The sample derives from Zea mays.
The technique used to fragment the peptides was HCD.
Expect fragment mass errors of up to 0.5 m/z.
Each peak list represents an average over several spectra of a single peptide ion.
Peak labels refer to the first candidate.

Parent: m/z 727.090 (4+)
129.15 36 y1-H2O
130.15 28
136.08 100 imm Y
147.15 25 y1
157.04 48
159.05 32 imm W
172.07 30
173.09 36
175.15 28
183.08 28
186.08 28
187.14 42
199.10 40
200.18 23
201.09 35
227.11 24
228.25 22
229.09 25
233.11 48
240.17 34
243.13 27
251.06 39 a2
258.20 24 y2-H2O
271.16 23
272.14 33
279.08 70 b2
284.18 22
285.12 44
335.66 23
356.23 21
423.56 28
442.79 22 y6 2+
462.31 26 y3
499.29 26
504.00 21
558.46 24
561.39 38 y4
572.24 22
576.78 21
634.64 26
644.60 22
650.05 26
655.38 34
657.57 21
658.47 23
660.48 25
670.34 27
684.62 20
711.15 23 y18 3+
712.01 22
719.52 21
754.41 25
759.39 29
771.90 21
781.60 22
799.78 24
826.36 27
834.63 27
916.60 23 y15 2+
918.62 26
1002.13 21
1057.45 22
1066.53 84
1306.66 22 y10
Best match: YDVGNLIPSDFHAVAHGNNYC(cam)VWEK 0.90
Formula: C131H185N35O39S | Bonds covered: 8 of 24 | Stretches of unproven order: Y1-D2, V3-I7, P8-D10, F11-A15, H16-N19, Y20-C21, W23-E24